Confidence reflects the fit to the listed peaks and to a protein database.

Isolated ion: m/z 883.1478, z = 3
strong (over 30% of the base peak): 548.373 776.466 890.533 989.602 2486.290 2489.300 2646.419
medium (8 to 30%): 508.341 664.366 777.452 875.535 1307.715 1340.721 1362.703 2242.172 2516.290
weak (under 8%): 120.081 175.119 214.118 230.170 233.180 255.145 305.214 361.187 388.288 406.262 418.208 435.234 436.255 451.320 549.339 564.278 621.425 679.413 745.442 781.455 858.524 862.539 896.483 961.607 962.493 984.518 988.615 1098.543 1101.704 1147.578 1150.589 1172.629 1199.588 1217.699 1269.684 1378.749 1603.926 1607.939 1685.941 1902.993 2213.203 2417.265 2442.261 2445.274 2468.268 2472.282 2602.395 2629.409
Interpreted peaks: 175.119: y1 +R, 435.234: y3 +YP, 564.278: y4 +E, 962.493: y8, 1172.629: y10 +PI, 1269.684: y11 +P, 1340.721: y12 +A, 1902.993: y17, 2242.172: y20 +PIE, 406.262: b1 +[TMTpro]-T, 745.442: b4 +PIE, 858.524: b5 +I, 1307.715: b9, 1378.749: b10 +A, 1685.941: b13 +PPI, 2213.203: b18, 255.145: y2-NH3, 418.208: y3-NH3, 305.214: tag ion
Peptide candidates:
1. [TMTpro]-TPIEILQADAPPIIVGEEYPR and a sodium ion in place of a proton (+21.982 Da), position not fixed by the fragments, high
Observed mass: 2646.422 Da

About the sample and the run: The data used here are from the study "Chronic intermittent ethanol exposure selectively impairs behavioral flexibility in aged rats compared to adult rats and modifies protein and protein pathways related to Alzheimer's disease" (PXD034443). Sample source (organism): Rattus norvegicus. Recorded for this sample: material: hippocampus; time: aged (70 weeks old at start); tmt mix: ethanol gavage and water gavage rats; fraction: 23. Proteins were cut into peptides with trypsin. The data come from Q Exactive HF.